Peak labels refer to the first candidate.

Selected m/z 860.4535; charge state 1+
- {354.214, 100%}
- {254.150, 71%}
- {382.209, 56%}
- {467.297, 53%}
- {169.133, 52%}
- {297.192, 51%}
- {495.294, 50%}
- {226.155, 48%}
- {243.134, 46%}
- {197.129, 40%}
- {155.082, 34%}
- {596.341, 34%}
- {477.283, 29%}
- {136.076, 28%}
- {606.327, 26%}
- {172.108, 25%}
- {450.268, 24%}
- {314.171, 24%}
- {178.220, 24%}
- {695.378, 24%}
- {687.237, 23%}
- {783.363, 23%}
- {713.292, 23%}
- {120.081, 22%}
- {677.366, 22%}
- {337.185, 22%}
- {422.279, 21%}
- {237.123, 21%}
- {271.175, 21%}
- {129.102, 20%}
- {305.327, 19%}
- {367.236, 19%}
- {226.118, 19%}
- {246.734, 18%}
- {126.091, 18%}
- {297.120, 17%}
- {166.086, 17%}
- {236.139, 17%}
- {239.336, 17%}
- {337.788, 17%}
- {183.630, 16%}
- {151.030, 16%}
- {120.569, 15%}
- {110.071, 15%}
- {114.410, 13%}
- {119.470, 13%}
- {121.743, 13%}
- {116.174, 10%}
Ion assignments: 166.086 -> y1; 237.123 -> y2; 382.209 -> b5; 495.294 -> b6; 695.378 -> b8; 477.283 -> b6-H2O; 606.327 -> b7-H2O; 677.366 -> b8-H2O; 354.214 -> a5; 467.297 -> a6; 120.081 -> F immonium
Putative peptide: GAGPVLEAF
Conf.: highly likely, 85%
Mods: none | Precursor mass error: +2.6 ppm | Explained intensity: 31% | Precursor neutral mass: 859.446 Da | Order not shown by the fragments: G1-V5

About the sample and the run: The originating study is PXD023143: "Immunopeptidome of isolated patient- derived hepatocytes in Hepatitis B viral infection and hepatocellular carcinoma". The material is from Homo sapiens. The sample: extract: HLA-I bound peptides (immunoprecipitation). Digestion protocol: none (no protease). Note that the data were acquired on Orbitrap Fusion Lumos with HCD fragmentation.